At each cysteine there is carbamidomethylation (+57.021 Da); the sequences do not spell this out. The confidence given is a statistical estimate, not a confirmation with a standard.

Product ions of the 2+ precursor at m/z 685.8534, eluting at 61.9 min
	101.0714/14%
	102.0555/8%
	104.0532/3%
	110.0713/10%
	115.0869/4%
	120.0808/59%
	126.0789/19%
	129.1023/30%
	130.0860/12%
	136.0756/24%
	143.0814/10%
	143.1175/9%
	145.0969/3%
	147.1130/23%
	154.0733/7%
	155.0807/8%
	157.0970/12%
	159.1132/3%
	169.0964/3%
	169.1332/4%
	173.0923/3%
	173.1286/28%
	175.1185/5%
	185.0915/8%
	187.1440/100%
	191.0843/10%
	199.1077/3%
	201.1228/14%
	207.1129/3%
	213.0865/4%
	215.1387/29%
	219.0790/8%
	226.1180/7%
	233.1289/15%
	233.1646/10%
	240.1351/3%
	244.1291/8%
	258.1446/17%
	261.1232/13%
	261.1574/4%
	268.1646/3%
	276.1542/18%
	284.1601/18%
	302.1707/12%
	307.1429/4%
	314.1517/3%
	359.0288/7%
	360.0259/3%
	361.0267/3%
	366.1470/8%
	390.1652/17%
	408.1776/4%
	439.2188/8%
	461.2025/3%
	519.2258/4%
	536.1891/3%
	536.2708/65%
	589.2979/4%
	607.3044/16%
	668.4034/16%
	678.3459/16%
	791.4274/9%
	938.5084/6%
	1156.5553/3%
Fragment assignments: 147.1130 y1; 276.1542 y2; 439.2188 y3; 536.2708 y4; 607.3044 y5; 678.3459 y6; 791.4274 y7; 215.1387 b2; 302.1707 b3; 129.1023 y1-H2O; 130.0860 y1-NH3; 258.1446 y2-H2O; 589.2979 y5-H2O; 284.1601 b3-H2O; 187.1440 a2; 115.0869 internal AA-CO; 143.0814 internal AA; 169.0964 internal AP; 173.1286 internal LS-CO; 191.0843 internal SM-CO; 201.1228 internal LS; 219.0790 internal SM; 233.1289 internal PY-CO; 233.1646 internal FI-CO; 240.1351 internal AAP; 261.1232 internal PY; 261.1574 internal FI; 366.1470 internal SMF; 390.1652 internal PYE; 461.2025 internal APYE; 102.0555 Imm-E; 104.0532 Imm-M; 120.0808 Imm-F; 136.0756 Imm-Y
Top candidate: TLSMFIAAPYEK
Confidence in the match: 99%
Modifications: none
Species: Homo sapiens
Order not shown by the fragments: T1-L2, M4-F5

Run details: Derived from Homo sapiens. Cell supernatant proteins digested to peptides, analysed by data-dependent bottom-up LC-MS/MS on a Q Exactive orbitrap; MaxQuant label-free quantification. Fragmentation mode: HCD.